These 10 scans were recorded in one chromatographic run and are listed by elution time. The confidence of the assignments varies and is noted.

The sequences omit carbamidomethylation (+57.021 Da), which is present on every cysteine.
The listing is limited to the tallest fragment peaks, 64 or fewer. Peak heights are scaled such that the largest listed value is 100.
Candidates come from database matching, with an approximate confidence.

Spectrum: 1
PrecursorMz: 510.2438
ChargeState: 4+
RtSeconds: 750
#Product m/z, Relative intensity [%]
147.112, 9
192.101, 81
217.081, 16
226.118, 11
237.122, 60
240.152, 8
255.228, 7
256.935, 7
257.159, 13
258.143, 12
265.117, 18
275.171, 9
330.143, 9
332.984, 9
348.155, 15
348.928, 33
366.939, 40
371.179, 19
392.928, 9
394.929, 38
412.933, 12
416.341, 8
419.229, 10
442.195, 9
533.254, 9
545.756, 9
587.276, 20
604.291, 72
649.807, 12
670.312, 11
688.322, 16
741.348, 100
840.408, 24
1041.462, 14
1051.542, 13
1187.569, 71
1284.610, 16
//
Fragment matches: {"y1": 147.112, "y2": 275.171, "y4": 533.254, "y5": 604.291, "y6": 741.348, "y6^2+": 371.179, "y7": 840.408, "y9^2+": 545.756, "y10": 1187.569, "b2": 265.117, "y2-H2O": 257.159, "y2-NH3": 258.143, "y11-NH3^2+": 649.807, "a2": 237.122, "internal TD": 217.081, "internal QP": 226.118, "internal PSY-H2O": 330.143, "internal PSY": 348.155}
Best candidate: YTDTNKQPSYVHAEEQK
Match confidence: 99%
Mods: none
Bonds covered: 9 of 16
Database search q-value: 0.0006

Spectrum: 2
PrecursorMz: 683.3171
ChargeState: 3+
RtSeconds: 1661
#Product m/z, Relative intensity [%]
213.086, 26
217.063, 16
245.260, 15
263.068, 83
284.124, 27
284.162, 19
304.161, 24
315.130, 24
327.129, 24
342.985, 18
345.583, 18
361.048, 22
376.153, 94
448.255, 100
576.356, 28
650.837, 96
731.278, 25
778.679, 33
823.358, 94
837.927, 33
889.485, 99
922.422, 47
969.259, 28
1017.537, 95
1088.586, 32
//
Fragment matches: {"y4": 448.255, "y5": 576.356, "y8": 889.485, "y10": 1017.537, "y11": 1088.586, "y13^2+": 650.837, "b2": 263.068, "b3": 376.153, "internal PD": 213.086, "internal PDA": 284.124, "internal DAGA": 315.130, "internal NPD": 327.129}
Best candidate: M(ox)DIEENPDAGAGQQKPGFK
Match confidence: 90%
Mods: oxidation on M1
Bonds covered: 8 of 18
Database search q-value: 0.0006

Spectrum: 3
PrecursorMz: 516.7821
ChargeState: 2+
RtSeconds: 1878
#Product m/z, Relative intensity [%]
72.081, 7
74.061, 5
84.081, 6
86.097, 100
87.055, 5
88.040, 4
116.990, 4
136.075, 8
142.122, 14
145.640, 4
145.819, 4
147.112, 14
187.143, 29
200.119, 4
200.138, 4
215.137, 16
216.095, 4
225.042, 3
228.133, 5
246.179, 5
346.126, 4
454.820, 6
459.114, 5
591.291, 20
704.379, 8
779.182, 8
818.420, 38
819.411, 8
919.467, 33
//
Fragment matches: {"y1": 147.112, "y2": 246.179, "y5": 591.291, "y6": 704.379, "y7": 818.420, "y8": 919.467, "b2": 215.137, "a2": 187.143, "internal NL-CO": 200.138, "internal TN": 216.095, "internal NL": 228.133, "imm V": 72.081, "imm T": 74.061, "imm K-NH3": 84.081, "imm L/I": 86.097, "imm N": 87.055, "imm D": 88.040}
Best candidate: ITNLTDEVK
Match confidence: 99%
Mods: none
Bonds covered: 6 of 8
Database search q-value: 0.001

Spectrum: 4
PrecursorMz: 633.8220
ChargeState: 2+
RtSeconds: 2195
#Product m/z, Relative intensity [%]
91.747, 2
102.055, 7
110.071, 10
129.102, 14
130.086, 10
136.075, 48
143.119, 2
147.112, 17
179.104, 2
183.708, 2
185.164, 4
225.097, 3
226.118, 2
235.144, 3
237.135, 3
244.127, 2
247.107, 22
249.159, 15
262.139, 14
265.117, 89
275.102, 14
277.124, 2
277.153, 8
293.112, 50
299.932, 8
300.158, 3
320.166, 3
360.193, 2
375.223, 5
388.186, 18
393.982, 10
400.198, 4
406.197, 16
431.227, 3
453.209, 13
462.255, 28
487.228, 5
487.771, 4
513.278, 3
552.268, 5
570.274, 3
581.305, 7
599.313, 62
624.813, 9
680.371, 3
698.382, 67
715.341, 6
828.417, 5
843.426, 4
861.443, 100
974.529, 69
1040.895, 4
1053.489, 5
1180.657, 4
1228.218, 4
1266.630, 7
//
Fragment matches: {"y1": 147.112, "y2": 262.139, "y3": 375.223, "y4": 462.255, "y5": 599.313, "y5^2+": 300.158, "y6": 698.382, "y7": 861.443, "y7^2+": 431.227, "y8": 974.529, "y8^2+": 487.771, "b2": 293.112, "b3": 406.197, "y1-H2O": 129.102, "y1-NH3": 130.086, "y2-H2O": 244.127, "y5-H2O": 581.305, "y6-H2O": 680.371, "y7-H2O": 843.426, "b2-H2O": 275.102, "b3-H2O": 388.186, "a1": 102.055, "a2": 265.117, "parent-H2O^2+": 624.813, "parent": 1266.630, "internal HS": 225.097, "internal VH": 237.135, "internal YL-CO": 249.159, "internal YL": 277.153, "internal YVH": 400.198, "internal HSLD": 453.209, "internal YVHS": 487.228, "internal LYVH": 513.278, "imm H": 110.071, "imm Y": 136.075}
Best candidate: EYLYVHSLDK
Match confidence: 99%
Mods: none
Bonds covered: 8 of 9
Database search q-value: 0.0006

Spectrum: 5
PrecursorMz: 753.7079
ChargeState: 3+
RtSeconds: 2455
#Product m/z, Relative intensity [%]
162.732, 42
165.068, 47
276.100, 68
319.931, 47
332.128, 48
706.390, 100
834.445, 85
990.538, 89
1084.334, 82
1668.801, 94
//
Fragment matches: {"y6": 706.390, "y7": 834.445, "y9": 990.538, "b2": 276.100}
Best candidate: M(ox)QTSKPGSFTTSGVQAFNQVK
Match confidence: 60%
Other candidates: none of these (prob. 40%)

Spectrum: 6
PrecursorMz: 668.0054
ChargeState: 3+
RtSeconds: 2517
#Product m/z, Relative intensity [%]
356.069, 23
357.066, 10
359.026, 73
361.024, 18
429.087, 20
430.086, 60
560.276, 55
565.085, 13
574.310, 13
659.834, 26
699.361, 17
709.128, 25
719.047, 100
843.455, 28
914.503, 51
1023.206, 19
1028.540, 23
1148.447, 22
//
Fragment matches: {"y7": 843.455, "y8": 914.503, "y9": 1028.540, "b6": 699.361}
Best candidate: QISELQM(ox)QNANLNNQLK
Match confidence: 90%
Mods: oxidation on M7
Bonds covered: 4 of 16
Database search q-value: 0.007

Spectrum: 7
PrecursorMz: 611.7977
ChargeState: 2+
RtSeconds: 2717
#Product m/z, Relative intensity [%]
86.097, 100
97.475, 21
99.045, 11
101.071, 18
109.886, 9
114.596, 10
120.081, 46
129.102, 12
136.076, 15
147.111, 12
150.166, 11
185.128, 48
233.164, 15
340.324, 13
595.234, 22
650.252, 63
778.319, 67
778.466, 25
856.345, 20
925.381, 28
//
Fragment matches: {"y5": 650.252, "y6": 778.319, "y7": 925.381, "b2": 185.128, "imm L/I": 86.097, "imm Q": 101.071, "imm F": 120.081}
Best candidate: LALFQGECER
Match confidence: 90%
Mods: only the fixed ones
Bonds covered: 4 of 9
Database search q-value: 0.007

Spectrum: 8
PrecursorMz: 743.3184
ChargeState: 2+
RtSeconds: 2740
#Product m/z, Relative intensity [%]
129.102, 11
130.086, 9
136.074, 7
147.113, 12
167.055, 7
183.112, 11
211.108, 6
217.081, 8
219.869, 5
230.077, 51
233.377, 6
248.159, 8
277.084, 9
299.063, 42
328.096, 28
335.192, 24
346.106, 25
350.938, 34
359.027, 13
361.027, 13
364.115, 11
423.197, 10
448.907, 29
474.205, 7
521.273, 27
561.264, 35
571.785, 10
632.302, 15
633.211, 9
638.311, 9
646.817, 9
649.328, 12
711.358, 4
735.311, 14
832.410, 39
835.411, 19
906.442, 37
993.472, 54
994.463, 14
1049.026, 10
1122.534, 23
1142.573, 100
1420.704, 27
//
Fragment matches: {"y1": 147.113, "y2": 248.159, "y3": 335.192, "y4": 521.273, "y5": 649.328, "y6": 835.411, "y7": 906.442, "y8": 993.472, "y9": 1122.534, "b2": 217.081, "b3": 364.115, "y1-H2O": 129.102, "y1-NH3": 130.086, "y5-NH3": 632.302, "b3-H2O": 346.106, "b6-H2O": 633.211}
Best candidate: ESM(ox)ESAWQWSTK
Match confidence: 99%
Mods: oxidation on M3
Bonds covered: 10 of 11
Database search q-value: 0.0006

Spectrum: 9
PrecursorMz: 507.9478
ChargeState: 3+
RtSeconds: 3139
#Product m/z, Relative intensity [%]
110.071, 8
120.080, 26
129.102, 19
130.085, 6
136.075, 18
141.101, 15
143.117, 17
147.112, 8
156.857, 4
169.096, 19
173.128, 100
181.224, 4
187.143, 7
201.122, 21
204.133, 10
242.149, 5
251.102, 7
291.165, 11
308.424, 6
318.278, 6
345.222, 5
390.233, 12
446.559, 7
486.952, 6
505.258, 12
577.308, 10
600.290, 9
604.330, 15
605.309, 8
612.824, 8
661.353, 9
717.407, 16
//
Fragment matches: {"y1": 147.112, "y2": 204.133, "y3": 291.165, "y4": 390.233, "y5": 505.258, "y6": 604.330, "y7": 717.407, "y11^2+": 577.308, "y12^2+": 612.824, "y13^2+": 661.353, "b2": 201.122, "y1-H2O": 129.102, "y1-NH3": 130.085, "a2": 173.128, "internal PA-CO": 141.101, "internal PA": 169.096, "internal ALG": 242.149, "imm H": 110.071}
Best candidate: SLPALGEHLVDVSGK
Match confidence: 99%
Mods: none
Bonds covered: 10 of 14
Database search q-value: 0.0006

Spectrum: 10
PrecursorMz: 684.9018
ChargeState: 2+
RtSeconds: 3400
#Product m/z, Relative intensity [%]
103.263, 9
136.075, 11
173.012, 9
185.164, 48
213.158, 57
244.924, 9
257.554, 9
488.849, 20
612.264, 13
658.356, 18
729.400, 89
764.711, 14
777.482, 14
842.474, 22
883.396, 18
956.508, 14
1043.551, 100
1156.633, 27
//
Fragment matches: {"y5": 658.356, "y6": 729.400, "y7": 842.474, "y8": 956.508, "y9": 1043.551, "y10": 1156.633, "b2": 213.158, "a2": 185.164}
Best candidate: VLISNIANQLQR
Match confidence: 90%
Mods: none
Bonds covered: 6 of 11
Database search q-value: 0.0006

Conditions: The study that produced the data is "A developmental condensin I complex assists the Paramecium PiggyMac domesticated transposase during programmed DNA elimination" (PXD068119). The sample material stems from Paramecium tetraurelia. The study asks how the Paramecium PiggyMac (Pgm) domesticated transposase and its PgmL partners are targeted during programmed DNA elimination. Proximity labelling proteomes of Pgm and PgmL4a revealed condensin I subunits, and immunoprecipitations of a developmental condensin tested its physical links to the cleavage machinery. Proximity-labelled proteins separated in gel; plugs destained, reduced (DTT), alkylated (IAA), trypsin digested, ZipTip desalted; nano-LC C18 98-min gradient on Q Exactive Plus, positive mode, Top20 HCD DDA. Enzyme used for proteolysis: trypsin.